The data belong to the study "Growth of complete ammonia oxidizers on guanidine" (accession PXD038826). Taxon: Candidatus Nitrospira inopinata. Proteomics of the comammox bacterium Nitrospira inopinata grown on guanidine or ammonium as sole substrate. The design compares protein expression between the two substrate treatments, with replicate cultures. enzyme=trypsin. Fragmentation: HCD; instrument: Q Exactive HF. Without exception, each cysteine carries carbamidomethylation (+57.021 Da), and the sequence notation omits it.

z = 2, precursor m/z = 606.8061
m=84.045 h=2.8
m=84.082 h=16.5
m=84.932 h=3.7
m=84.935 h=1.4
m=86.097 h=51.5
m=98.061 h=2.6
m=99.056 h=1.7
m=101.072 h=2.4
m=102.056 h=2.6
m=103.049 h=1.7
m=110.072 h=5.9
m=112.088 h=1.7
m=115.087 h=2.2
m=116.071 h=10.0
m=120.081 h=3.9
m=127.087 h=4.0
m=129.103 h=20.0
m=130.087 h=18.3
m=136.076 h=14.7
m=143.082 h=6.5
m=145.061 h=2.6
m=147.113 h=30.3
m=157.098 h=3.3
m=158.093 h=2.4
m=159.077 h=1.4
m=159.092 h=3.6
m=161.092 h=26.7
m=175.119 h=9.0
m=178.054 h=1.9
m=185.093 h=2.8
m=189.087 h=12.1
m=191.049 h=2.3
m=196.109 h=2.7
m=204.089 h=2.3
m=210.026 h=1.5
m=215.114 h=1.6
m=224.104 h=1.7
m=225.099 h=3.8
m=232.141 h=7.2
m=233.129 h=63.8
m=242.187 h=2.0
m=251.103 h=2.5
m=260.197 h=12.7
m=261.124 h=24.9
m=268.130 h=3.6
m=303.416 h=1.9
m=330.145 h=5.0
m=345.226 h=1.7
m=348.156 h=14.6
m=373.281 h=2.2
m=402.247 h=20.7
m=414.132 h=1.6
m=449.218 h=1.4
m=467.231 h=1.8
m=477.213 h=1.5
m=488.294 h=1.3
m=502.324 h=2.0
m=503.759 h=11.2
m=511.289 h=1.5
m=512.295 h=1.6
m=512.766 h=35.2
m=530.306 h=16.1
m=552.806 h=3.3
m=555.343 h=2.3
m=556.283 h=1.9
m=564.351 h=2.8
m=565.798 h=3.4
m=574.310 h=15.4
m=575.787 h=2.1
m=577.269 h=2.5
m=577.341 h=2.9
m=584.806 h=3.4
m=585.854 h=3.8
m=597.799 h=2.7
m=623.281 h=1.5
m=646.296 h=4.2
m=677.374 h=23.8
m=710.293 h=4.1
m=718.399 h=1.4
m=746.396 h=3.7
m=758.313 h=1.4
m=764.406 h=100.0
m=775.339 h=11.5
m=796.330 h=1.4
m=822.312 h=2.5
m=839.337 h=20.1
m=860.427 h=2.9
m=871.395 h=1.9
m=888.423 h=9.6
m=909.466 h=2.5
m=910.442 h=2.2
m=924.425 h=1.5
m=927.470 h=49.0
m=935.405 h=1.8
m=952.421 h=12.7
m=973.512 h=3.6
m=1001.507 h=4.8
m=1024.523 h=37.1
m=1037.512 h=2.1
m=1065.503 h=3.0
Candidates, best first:
#1 TSPYSFQGLGR (99%)
Matched intensity: 64%; Bond coverage: 10 of 10; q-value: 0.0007; From protein: Phospho-2-dehydro-3-deoxyheptonate aldolase (aroF, A0A0S4KUY1); Location: 134-144; Taxon: Candidatus Nitrospira; Neutral mass: 1211.598 Da; Order taken from the database: none
Identified fragments:
- immonium Q-17, 84.045
- immonium L/I, 86.097
- immonium Q, 101.072
- immonium R-17, 112.088
- immonium F, 120.081
- immonium Y, 136.076
- internal SP-28, 157.098
- y1-17, 158.093
- a2, 161.092
- y1, 175.119
- internal SP, 185.093
- b2, 189.087
- y2-17, 215.114
- y2, 232.141
- internal PY-28, 233.129
- internal YS, 251.103
- internal PY, 261.124
- b3-18, 268.130
- internal SPY-18, 330.145
- y3, 345.226
- internal SPY, 348.156
- y4, 402.247
- y9-18(2+), 503.759
- y9(2+), 512.766
- y5, 530.306
- y10(2+), 556.283
- prec-18(2+), 597.799
- internal PYSFQ, 623.281
- y6, 677.374
- y7-18, 746.396
- y7, 764.406
- y8-18, 909.466
- y8-17, 910.442
- y8, 927.470
- y9, 1024.523